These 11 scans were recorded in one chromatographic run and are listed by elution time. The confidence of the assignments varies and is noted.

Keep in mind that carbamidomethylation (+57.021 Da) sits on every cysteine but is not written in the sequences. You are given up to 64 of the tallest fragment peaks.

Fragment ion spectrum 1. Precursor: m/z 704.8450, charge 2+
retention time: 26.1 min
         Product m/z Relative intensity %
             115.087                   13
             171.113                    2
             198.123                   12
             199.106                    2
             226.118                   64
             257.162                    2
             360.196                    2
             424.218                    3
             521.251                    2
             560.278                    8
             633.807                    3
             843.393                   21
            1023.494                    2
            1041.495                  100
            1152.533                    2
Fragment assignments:
mz,ion
360.196,y(4)+
560.278,y(6)+ +AE
843.393,y(9)+ +PAD
1041.495,y(11)+ +PT
521.251,y(11)++
633.807,y(13)++ +PQ
1152.533,y(12)-NH3+
115.087,a(2)+
171.113,internal PT-CO
198.123,internal PQ-CO
199.106,internal PT
226.118,internal PQ
424.218,internal PQPT
Top candidate: AAPQPTPADAEGAGR (90%)
Elemental formula: C58H93N19O22
Order taken from the database: P3-Q4, P5-T6, P7-D9, A10-E11, G12-R15

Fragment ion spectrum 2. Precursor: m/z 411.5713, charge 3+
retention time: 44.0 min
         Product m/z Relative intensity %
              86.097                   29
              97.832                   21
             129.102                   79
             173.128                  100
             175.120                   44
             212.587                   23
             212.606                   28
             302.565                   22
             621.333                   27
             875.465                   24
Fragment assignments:
mz,ion
175.120,y(1)+ +R
129.102,b(2)++ +KK
86.097,immonium L/I
Top candidate: KKAELIDM[Oxidation]LR (60%); alternatively none of these (40%)

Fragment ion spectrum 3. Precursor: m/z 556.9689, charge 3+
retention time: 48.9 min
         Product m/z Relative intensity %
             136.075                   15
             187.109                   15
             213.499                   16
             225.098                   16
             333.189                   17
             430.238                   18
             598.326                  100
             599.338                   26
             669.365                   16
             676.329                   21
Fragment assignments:
mz,ion
598.326,y(6)+
669.365,y(7)+ +A
430.238,b(4)+
187.109,internal VS
Top candidate: KDVSLAASVEAPASAPR (60%); alternatively none of these (40%)

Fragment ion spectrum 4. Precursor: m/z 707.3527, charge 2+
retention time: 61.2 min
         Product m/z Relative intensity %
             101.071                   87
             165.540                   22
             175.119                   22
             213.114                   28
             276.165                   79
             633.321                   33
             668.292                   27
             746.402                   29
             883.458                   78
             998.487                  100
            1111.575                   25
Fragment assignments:
mz,ion
175.119,y(1)+ +R
276.165,y(2)+ +T
633.321,y(5)+ +LDE
746.402,y(6)+ +L
883.458,y(7)+ +H
998.487,y(8)+ +D
1111.575,y(9)+ +I
668.292,b(6)+
101.071,immonium Q
Top candidate: SSQIDHLLDETR (99%)
Elemental formula: C58H96N18O23
Order taken from the database: S1-Q3, L8-E10

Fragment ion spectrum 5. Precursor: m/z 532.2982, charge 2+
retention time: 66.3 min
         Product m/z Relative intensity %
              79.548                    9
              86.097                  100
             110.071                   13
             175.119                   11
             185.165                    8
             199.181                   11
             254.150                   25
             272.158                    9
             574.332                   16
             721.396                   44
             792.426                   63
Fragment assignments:
mz,ion
175.119,y(1)+ +R
574.332,y(5)+
721.396,y(6)+ +F
792.426,y(7)+ +A
272.158,b(3)+ +ASI
254.150,b(3)-H2O+
86.097,immonium L/I
Top candidate: ASIAFLQASR (90%)
Elemental formula: C47H78N14O14
Order taken from the database: A1-I3, L6-S9

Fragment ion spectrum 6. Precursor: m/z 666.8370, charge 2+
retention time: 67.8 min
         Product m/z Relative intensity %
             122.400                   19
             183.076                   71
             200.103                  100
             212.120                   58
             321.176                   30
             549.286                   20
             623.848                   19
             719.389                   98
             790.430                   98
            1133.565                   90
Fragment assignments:
mz,ion
321.176,y(3)+ +SSK
549.286,y(5)+ +DL
719.389,y(7)+ +GL
790.430,y(8)+ +A
1133.565,y(11)+ +DDL
200.103,b(2)+ +AQ
183.076,b(2)-NH3+
Top candidate: AQDDLAGLDLSSK (90%)
Elemental formula: C55H93N15O23
Order taken from the database: A1-Q2, D3-L5, G7-L8, D9-L10, S11-K13

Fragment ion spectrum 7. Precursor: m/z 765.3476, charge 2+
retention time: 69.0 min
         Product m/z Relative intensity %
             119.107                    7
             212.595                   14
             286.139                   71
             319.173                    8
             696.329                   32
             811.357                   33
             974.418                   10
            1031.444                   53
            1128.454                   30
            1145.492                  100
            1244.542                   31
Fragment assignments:
mz,ion
319.173,y(3)+ +GSR
696.329,y(6)+ +FTE
811.357,y(7)+ +D
974.418,y(8)+ +Y
1031.444,y(9)+ +G
1145.492,y(10)+ +N
1244.542,y(11)+ +V
286.139,b(3)+ +GDI
1128.454,y(10)-NH3+
Top candidate: GDIVNGYDFTEGSR (99%)
Elemental formula: C65H96N18O25
Order taken from the database: G1-I3, F9-E11, G12-R14

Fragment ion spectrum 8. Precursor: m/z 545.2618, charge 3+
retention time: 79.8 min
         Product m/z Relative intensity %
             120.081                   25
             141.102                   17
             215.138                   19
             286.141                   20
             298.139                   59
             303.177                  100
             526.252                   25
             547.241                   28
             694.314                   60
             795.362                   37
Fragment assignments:
mz,ion
303.177,y(2)+ +QR
547.241,y(4)+ +ED
694.314,y(5)+ +F
795.362,y(6)+ +T
215.138,a(2)+
298.139,internal PAE
526.252,internal PAELD
120.081,immonium F
Top candidate: ELAPAELDTFEDQR (90%)
Elemental formula: C70H108N18O27
Protein match: Large ribosomal subunit protein uL29 (rpmC, A0A4Y4B184)
Order taken from the database: E1-D8, E11-D12, Q13-R14

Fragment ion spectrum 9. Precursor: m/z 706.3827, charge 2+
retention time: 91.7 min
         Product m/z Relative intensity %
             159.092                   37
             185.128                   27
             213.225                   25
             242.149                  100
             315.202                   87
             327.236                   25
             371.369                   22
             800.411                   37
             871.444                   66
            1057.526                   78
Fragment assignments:
mz,ion
315.202,y(3)+ +PAK
800.411,y(8)+
871.444,y(9)+ +A
1057.526,y(10)+ +W
185.128,b(2)+ +IA
242.149,b(3)+ +G
159.092,immonium W
Top candidate: IAGLWAGVDVDPAK (90%)
Elemental formula: C65H102N16O19
Protein match: ornithine aminotransferase (rocD, A0A4Y4BBV9)
Order taken from the database: I1-A2, G7-D11, P12-K14

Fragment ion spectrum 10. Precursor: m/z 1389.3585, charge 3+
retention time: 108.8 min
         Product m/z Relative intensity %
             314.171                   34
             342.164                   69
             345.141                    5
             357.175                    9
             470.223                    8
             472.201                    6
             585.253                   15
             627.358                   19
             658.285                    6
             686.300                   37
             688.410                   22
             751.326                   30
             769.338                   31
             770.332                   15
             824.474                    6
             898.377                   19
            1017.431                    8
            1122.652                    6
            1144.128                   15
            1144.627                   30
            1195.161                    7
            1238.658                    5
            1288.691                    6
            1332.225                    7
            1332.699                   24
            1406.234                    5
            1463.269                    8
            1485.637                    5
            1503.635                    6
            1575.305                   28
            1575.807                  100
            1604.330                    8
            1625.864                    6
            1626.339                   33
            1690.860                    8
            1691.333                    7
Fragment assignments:
mz,ion
627.358,y(7)+
1122.652,y(12)+
688.410,y(14)++ +PR
1144.128,y(23)++
1288.691,y(26)++ +TST
1332.225,y(27)++ +S
1575.305,y(31)++
1625.864,y(32)++ +T
342.164,b(3)+ +[Acetyl]-ADI
470.223,b(4)+ +Q
585.253,b(5)+ +D
686.300,b(6)+ +T
1017.431,b(9)+ +TET
1503.635,b(13)+
769.338,b(7)-H2O+
770.332,b(7)-NH3+
898.377,b(8)-H2O+
1485.637,b(13)-H2O+
314.171,a(3)+
345.141,internal QDT
357.175,internal DIQ
472.201,internal DIQD
1144.627,y(23)++ isotope
1575.807,y(31)++ isotope
Top candidate: [Acetyl]-ADIQDTTETPQNFSTSTPETDVVEAAPRPVLSVPGAAVGR (90%)
Elemental formula: C178H285N49O66
Protein match: 30S ribosomal protein S9 (rpsI, A0ACD4B938)
Order taken from the database: A1-I3, T7-E8, P10-F13, T15-T17, P18-A26, P27-R28, P29-V33, P34-R40

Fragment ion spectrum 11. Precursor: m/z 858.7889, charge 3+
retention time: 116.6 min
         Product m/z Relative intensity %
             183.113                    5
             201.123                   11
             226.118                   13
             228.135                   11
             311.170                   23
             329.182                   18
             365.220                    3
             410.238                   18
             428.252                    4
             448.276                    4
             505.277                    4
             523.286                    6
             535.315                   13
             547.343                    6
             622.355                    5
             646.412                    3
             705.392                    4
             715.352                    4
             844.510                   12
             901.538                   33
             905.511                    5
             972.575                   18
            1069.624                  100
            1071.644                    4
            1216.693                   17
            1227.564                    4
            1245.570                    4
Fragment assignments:
mz,ion
448.276,y(4)+
547.343,y(5)+ +V
646.412,y(6)+ +V
844.510,y(8)+ +PT
901.538,y(9)+ +G
972.575,y(10)+ +A
1069.624,y(11)+ +P
535.315,y(11)++
1216.693,y(12)+ +F
228.135,b(3)+ +GAV
329.182,b(4)+ +T
428.252,b(5)+ +V
715.352,b(8)+ +TDA
1245.570,b(12)+
311.170,b(4)-H2O+
410.238,b(5)-H2O+
1227.564,b(12)-H2O+
183.113,internal VT-H2O
201.123,internal VT
226.118,internal PAG
523.286,internal PAGPTV
Top candidate: GAVTVTDAQWDTLFPAGPTVVTTVK (99%)
Elemental formula: C117H184N28O37
Protein match: Htaa domain-containing protein (F6W70_11720, A0AAD3X0I5)
Order taken from the database: G1-V3, T6-A8, Q9-T12, P18-T19, T22-K25

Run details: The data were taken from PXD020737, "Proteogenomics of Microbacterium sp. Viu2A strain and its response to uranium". The origin of the sample is Microbacterium sp. Shotgun proteomics of the bacterium Microbacterium sp. Viu2A exposed to 10 µM uranyl nitrate versus an unexposed control. Cells were sampled 30 min, 4 h and 24 h after exposure, and proteins were identified against a database derived from the strain's complete genome. Protein cleavage by trypsin. MS instrument: Q Exactive HF.